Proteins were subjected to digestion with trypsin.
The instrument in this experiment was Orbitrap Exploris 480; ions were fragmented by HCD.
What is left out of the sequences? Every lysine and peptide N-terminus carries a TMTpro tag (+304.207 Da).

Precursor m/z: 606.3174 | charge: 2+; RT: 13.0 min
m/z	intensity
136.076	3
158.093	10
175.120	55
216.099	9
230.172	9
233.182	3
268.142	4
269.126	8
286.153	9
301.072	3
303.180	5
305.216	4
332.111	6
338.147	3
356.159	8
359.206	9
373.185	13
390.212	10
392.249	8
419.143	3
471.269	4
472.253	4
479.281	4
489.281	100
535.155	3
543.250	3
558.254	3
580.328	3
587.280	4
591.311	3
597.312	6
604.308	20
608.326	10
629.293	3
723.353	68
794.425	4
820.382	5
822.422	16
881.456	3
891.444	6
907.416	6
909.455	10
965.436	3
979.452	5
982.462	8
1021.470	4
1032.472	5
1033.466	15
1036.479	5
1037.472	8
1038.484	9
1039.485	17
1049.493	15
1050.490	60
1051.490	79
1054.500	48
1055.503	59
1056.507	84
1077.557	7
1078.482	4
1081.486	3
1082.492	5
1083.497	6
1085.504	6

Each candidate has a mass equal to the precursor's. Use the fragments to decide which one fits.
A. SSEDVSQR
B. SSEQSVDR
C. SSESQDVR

A

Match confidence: 99%
Labelled peaks: 175.120 y1 | 303.180 y2 | 390.212 y3 | 489.281 y4 | 604.308 y5 | 820.382 y7 | 392.249 b1 | 479.281 b2 | 608.326 b3 | 723.353 b4 | 822.422 b5 | 909.455 b6 | 158.093 y1-NH3 | 286.153 y2-NH3 | 373.185 y3-NH3 | 471.269 y4-H2O | 472.253 y4-NH3 | 587.280 y5-NH3 | 891.444 b6-H2O | 580.328 a3 | 794.425 a5 | 881.456 a6 | 597.312 precursor-H2O 2+ | 216.099 int(SQ) | 332.111 int(SED) | 305.216 cleaved tag